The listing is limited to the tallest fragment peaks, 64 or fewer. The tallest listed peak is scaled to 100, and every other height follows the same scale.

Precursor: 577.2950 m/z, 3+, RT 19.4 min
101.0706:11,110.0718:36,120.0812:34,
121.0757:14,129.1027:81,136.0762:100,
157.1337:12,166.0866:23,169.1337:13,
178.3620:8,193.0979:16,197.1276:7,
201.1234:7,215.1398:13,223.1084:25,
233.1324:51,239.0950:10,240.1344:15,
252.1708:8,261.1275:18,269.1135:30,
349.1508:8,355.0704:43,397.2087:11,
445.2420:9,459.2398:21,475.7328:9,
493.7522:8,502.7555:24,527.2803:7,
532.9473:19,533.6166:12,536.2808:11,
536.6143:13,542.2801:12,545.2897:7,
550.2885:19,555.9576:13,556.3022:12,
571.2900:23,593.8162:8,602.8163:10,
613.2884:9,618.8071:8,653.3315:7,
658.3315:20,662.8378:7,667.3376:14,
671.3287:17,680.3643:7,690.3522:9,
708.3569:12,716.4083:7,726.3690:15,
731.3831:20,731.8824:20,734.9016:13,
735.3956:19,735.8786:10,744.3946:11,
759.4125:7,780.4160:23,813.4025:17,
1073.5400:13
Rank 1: M(ox)IKPFFHSLSEKYS
Confidence: fairly high
PTMs: oxidation on M1
Molecular formula: C81H120N18O22S
Error: +5.0 ppm
Backbone bonds with an ion: 9 of 13
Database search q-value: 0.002
Source protein: Thioredoxin (TXN, P10599)
Specificity: one end was not made by the enzyme
Stretches of unproven order: M1-I2, P4-F6, Y13-S14
Interpreted peaks: 110.0718 (Imm-H); 120.0812 (Imm-F); 136.0762 (Imm-Y); 197.1276 (b2-CH4SO); 201.1234 (int SL); 233.1324 (a2); 261.1275 (b2); 269.1135 (y2); 397.2087 (y3); 459.2398 (b7++); 475.7328 (y8++); 493.7522 (b8-H2O++); 502.7555 (b8++); 550.2885 (b9-H2O++); 555.9576 (precursor-CH4SO+++); 571.2900 (precursor-H2O+++); 602.8163 (b10++); 613.2884 (y5); 658.3315 (b11-H2O++); 667.3376 (b11++); 671.3287 (y11++); 708.3569 (y6-H2O); 726.3690 (y6); 731.3831 (b12++); 731.8824 (b12++ 13C); 780.4160 (b6); 813.4025 (y7)

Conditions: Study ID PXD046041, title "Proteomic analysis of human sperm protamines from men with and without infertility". Organism: Homo sapiens. The study assesses protamine isoforms and post-translational modifications in human sperm to find how they differ in infertile men with reduced sperm motility or low sperm count. Sperm from fertile normozoospermic men, infertile asthenozoospermic men and infertile oligoasthenoteratozoospermic men were analysed by top-down and bottom-up LC-MS. These bottom-up runs digest gel-isolated protamine bands with trypsin, chymotrypsin or elastase. The sample: material: sperm; extract: acid-extracted protamines, gel bands of protamine 1 and 2. Proteolysis was carried out with trypsin. The spectra were recorded on Orbitrap Fusion Lumos.